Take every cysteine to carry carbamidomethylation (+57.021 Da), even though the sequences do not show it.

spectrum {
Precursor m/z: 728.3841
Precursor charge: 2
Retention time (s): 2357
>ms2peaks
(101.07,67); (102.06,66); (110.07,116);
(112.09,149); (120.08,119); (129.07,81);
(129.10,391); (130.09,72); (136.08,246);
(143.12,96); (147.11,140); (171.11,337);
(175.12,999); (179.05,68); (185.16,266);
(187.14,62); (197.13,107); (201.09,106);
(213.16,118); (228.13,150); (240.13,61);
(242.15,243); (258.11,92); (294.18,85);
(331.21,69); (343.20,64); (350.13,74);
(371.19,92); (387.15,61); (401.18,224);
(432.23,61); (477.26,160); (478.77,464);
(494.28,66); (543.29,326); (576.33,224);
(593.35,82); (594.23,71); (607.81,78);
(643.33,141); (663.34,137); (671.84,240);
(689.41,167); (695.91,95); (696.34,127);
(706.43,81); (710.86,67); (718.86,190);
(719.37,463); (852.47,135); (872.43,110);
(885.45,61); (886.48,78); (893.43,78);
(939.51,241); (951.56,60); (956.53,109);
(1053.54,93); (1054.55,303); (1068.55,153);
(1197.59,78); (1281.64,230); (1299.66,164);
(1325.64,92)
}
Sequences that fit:
1. LGAEESYIVYRR	near certain
Modified residues: none | Chemical formula: C65H102N18O20 | Bonds covered: 9 of 11 | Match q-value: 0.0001 | Order not shown by the fragments: S6-Y7, Y10-R11
Fragment ions:
101.07: int GA-CO
102.06: imm. E
112.09: imm. R-NH3
129.07: int GA
136.08: imm. Y
143.12: a2+
171.11: b2+
175.12: y1+
185.16: int IV-CO
201.09: int AE
213.16: int IV
242.15: b3+
258.11: int GAE
343.20: a4+
371.19: b4+
387.15: int GAEE
477.26: y3-NH3+
478.77: y7++
494.28: y3+
543.29: y8++
576.33: y4-NH3+
593.35: y4+
607.81: y9++
643.33: y10++
671.84: y11++
689.41: y5-NH3+
706.43: y5+
719.37: precursor-H2O++
852.47: y6-NH3+
939.51: y7-NH3+
956.53: y7+
1068.55: y8-NH3+
1197.59: y9-NH3+
1281.64: b11+
1325.64: y11-NH3+

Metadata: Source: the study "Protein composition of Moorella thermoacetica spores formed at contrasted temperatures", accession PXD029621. Sample from Moorella thermoacetica ATCC 39073. Sample conditions: strain: ATCC 39073; material: spores; treatment: sporulation at 55 °C; medium: meat liver agar; extract: total spore protein extract. Proteins were proteolysed with trypsin. The peptide ions were fragmented by HCD; the mass spectrometer was Exactive Plus.